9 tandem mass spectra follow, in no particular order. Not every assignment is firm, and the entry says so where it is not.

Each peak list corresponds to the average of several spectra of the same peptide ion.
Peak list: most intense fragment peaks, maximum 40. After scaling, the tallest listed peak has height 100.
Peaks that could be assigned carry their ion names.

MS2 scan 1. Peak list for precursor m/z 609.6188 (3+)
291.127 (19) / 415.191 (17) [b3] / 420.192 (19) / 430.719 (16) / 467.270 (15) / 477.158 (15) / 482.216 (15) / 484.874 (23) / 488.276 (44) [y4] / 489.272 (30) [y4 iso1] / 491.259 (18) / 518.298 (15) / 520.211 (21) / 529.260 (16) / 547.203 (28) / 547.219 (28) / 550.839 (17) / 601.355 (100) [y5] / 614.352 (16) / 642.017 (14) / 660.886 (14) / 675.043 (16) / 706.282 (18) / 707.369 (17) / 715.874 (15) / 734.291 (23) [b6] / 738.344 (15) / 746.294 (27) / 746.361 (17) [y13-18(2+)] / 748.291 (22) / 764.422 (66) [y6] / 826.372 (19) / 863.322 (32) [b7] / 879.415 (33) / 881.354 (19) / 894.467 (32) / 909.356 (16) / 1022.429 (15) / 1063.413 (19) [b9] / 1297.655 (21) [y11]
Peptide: MWPDFGEAEYLEALR [confident]
Formula: C84H119N19O25S
Intensity explained: 39%

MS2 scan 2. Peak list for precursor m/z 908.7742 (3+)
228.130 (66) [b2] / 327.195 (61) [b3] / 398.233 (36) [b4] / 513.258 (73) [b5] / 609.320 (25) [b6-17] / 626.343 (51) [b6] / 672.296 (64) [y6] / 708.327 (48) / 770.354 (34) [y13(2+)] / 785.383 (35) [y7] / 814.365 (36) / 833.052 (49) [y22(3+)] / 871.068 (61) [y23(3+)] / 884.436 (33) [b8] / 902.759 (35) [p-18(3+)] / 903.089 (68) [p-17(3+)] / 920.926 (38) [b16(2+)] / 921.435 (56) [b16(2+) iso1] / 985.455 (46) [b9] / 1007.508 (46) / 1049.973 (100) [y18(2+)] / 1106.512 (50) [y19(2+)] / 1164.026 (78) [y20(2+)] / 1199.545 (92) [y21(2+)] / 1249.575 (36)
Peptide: LNVADIEETLSHVC[Carbamidomethyl]QMVLHDSSAR [probable]
Formula: C113H186N34O40S2
Intensity explained: 87%

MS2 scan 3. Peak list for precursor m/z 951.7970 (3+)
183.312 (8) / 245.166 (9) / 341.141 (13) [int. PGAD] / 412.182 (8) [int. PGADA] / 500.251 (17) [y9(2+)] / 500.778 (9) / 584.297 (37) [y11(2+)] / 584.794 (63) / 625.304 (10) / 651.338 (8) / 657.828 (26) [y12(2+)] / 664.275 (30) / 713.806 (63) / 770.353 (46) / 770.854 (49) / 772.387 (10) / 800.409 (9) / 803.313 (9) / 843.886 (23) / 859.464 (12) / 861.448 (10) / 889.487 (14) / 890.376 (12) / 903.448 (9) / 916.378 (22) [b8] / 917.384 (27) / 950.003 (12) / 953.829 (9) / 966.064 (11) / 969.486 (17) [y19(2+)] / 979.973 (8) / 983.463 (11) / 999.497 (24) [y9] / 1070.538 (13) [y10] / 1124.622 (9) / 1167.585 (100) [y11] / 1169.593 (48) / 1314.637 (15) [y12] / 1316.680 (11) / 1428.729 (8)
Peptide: M[Oxidation]SVASFYNPGADAVIFPAPALVGEEER [possible]

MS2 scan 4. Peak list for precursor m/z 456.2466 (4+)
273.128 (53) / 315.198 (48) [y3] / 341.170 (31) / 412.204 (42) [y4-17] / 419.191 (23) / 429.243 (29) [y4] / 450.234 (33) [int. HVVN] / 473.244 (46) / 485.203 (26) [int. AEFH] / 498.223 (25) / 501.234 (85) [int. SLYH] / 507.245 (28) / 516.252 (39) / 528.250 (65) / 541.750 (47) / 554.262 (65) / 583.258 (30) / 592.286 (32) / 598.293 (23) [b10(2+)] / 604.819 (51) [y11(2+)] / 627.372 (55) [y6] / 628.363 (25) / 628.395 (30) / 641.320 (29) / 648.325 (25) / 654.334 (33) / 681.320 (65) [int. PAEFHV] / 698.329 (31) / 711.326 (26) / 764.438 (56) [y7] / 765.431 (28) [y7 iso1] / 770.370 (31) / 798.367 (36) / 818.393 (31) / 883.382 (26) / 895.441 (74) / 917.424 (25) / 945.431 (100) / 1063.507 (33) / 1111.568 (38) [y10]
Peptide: LSLYHPAEFHVVNPAK [probable]
Formula: C86H128N22O22
Intensity explained: 36%

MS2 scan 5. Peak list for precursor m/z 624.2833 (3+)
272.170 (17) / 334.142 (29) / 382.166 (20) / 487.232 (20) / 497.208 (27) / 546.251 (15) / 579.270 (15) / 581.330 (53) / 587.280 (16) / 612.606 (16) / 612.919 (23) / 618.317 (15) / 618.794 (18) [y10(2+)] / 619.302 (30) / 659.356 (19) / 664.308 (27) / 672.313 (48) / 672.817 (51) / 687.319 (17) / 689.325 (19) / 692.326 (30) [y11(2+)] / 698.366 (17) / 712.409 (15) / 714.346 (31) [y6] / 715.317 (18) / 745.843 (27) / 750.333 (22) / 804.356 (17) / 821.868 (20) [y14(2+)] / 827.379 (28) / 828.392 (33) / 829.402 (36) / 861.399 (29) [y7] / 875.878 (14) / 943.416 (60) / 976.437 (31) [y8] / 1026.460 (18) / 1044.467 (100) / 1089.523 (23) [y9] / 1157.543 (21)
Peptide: NNGSDFFLDFSTHDVR [probable]
Formula: C82H115N23O28
Intensity explained: 17%

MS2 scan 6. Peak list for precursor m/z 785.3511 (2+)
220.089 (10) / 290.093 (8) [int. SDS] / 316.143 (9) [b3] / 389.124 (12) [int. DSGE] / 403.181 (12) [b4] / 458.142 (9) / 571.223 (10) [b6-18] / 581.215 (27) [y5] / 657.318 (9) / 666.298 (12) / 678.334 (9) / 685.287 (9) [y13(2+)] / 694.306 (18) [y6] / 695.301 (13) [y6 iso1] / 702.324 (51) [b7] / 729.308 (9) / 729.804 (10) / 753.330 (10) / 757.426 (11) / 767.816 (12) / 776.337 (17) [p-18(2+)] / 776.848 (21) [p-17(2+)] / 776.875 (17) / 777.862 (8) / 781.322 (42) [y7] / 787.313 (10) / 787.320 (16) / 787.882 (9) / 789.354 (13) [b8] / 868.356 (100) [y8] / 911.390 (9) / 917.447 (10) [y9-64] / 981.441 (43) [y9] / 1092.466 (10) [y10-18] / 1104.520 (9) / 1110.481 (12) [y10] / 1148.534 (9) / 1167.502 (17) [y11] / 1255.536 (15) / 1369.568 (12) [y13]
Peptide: LSDSGELSSLM[Oxidation]DGDK [confident]
Formula: C62H104N16O29S
Intensity explained: 69%

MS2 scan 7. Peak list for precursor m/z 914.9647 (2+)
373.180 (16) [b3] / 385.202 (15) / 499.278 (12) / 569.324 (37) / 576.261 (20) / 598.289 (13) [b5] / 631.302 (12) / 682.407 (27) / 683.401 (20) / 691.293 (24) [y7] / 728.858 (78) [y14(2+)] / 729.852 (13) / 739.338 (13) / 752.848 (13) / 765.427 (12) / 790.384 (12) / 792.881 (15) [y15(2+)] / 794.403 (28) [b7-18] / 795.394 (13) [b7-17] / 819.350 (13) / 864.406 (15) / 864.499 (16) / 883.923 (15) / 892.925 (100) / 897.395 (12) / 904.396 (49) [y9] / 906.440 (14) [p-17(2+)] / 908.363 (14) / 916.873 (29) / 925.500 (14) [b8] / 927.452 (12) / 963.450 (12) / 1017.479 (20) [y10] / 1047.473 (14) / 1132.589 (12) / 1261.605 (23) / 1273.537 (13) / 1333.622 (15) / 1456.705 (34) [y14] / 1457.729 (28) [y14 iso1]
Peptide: MIQPQTLLNVADN[Deamidated]SGAR [probable]
Formula: C76H129N23O27S
Intensity explained: 40%

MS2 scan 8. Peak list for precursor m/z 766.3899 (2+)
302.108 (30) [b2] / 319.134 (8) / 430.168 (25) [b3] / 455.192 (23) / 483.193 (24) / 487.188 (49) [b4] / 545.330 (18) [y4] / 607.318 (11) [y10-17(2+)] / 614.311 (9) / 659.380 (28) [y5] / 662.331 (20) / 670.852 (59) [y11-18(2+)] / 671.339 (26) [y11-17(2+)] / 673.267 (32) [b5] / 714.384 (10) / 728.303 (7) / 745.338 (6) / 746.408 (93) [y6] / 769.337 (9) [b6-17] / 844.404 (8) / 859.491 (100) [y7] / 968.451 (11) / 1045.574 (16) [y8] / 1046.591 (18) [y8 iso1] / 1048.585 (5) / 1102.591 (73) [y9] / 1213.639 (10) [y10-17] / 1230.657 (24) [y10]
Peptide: [Acetyl]-MQQGWLSNWLVK [confident]
Formula: C71H106N18O18S
Intensity explained: 83%

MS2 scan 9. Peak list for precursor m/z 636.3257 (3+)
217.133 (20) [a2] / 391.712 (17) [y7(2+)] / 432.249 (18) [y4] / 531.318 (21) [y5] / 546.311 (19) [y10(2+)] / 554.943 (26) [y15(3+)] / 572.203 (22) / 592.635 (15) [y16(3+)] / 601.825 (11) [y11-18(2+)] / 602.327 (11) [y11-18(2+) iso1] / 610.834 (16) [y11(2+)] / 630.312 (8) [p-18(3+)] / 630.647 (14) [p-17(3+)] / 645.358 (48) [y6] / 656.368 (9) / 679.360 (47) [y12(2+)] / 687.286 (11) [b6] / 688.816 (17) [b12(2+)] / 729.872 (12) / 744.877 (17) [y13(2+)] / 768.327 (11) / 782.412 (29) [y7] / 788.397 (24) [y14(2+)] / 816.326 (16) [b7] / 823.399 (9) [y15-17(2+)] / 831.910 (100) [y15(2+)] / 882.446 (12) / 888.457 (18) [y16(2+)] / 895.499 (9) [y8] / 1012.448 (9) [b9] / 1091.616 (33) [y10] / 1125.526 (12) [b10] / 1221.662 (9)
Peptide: MISSMHEPVLHNVSIGR [confident]
Formula: C81H135N25O24S2
Intensity explained: 89%

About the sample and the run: The sample originates from Zea mays. Fragmentation was carried out by CID.